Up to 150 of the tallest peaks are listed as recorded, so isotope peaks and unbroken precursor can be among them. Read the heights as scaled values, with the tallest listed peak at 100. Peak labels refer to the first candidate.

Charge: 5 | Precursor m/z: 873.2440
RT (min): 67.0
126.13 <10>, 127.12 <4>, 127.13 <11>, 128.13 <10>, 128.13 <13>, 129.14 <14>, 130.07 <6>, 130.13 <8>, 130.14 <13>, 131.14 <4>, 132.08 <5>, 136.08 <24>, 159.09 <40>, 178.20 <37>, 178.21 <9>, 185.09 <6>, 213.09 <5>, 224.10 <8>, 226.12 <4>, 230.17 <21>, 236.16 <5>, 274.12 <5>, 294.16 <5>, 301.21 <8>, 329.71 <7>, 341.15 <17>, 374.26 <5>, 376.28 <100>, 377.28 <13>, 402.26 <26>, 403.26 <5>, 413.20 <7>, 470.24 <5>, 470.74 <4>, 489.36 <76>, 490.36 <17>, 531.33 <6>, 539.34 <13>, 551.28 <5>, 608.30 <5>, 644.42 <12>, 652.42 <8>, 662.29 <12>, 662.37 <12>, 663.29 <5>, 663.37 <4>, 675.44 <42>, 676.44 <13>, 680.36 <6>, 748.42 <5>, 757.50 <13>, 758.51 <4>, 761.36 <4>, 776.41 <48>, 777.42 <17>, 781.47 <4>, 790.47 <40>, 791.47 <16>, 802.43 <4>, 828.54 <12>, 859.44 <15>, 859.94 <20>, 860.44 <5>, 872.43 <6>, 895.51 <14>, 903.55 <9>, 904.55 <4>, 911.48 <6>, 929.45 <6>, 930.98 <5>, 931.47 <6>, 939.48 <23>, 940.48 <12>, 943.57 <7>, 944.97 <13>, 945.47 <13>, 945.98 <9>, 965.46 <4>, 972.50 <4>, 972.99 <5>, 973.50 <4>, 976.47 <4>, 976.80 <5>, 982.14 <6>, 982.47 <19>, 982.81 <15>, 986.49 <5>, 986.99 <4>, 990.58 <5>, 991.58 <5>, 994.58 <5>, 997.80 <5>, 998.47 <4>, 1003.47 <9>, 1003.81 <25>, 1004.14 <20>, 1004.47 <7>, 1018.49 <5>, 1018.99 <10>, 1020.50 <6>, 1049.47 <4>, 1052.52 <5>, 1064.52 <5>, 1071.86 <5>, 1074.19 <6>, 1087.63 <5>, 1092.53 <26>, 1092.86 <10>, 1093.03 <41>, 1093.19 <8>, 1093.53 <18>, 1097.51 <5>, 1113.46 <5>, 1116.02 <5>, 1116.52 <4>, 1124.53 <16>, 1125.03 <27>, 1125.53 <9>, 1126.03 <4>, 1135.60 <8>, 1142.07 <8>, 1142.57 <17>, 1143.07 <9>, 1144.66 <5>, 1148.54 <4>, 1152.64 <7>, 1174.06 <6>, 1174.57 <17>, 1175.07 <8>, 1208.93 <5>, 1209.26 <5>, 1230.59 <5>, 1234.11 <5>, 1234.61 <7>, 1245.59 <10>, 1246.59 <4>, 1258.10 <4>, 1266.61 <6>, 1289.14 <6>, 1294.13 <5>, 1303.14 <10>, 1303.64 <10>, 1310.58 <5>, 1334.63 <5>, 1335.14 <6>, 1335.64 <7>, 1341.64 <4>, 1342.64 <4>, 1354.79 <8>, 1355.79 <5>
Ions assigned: y1 (376.28); y2 (489.36); y3 (675.44); y4 (790.47); y5 (903.55); y6 (990.58); y7 (1087.63); y8 (1144.66); y10 (1354.79); b1 (301.21); b2 (402.26); b4 (662.37); b5 (776.41); b6 (939.48); b8 (1135.60); b13^2+ (859.44); b15^2+ (944.97); b16^2+ (1018.49); b18^2+ (1124.53); b19^2+ (1174.06); b22^2+ (1334.63); b25^3+ (1003.47); b28^3+ (1092.53); y3-NH3^2+ (329.71); b18-NH3^2+ (1116.02); a2 (374.26); a5 (748.42); a6 (911.48); prec-CH4SO^5+ (860.44); internal PS (185.09); internal PD (213.09); internal PQ (226.12); internal PQD (341.15); internal PSLD (413.20); internal PQDPL (551.28); internal PQDPLG (608.30); internal PSHPQD (662.29); Imm-Y (136.08); Imm-W (159.09); cleaved tag (230.17); tag reporter (126.13); tag reporter (127.12); tag reporter (127.13); tag reporter (128.13); tag reporter (128.13); tag reporter (129.14); tag reporter (130.13); tag reporter (130.14); tag reporter (131.14); y1 iso1 (377.28); b2 iso1 (403.26); y2 iso1 (490.36); internal PSHPQD iso1 (663.29); b4 iso1 (663.37); y3 iso1 (676.44); b5 iso1 (777.42); y4 iso1 (791.47); b13^2+ iso1 (859.94); y5 iso1 (904.55); b6 iso1 (940.48); b15^2+ iso1 (945.47); b15^2+ iso2 (945.98); y6 iso1 (991.58); b25^3+ iso1 (1003.81); b25^3+ iso2 (1004.14); b25^3+ iso3 (1004.47); b16^2+ iso1 (1018.99); b28^3+ iso1 (1092.86); b28^3+ iso2 (1093.19); b28^3+ iso3 (1093.53); b18-NH3^2+ iso1 (1116.52); b18^2+ iso1 (1125.03); b18^2+ iso2 (1125.53); b18^2+ iso3 (1126.03); b19^2+ iso1 (1174.57); b19^2+ iso2 (1175.07); b22^2+ iso1 (1335.14); b22^2+ iso2 (1335.64); y10 iso1 (1355.79)
ID: [+229.1629]-ATPYNYPVPVRDDGNM[+15.9949]PDVPSHPQDPLGPSLDWLK[+229.1629] (firm, 99%)
Formula: C191[13C]8H299N47[15N]2O59S
Monoisotopic mass: 4361.1833 Da
Mass error: +0.1 ppm
Intensity explained: 68%
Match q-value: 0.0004
Species: Mus musculus
Stretches of unproven order: P3-Y4, P7-V8, P9-D13, G14-N15, P17-D18, P20-H22, P23-D25, P26-L27
Apparently also in the isolation window: [+229.1629]-TTVLLADM[+15.9949]NDFGTVNEIYK[+229.1629] (3+, m/z 873.46): b3 (531.33); y2 (539.34); b4 (644.42); y3 (652.42); b5 (757.50); y4 (781.47); b6 (828.54); y5 (895.51); b7 (943.57); y6 (994.58); y8 (1152.64)

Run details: Sampled organism(s): Mus musculus. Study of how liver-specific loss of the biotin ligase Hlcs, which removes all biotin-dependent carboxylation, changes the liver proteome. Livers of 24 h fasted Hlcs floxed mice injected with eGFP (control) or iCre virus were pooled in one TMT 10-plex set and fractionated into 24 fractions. Experimental condition: run type: fraction series; material: liver; genotype: Hlcs floxed; time: 24 h fasted; tmt mix: eGFP-injected control and iCre-injected Hlcs liver knockout; fraction: 5. For digestion, trypsin was used. These are HCD spectra acquired on Orbitrap Fusion Lumos.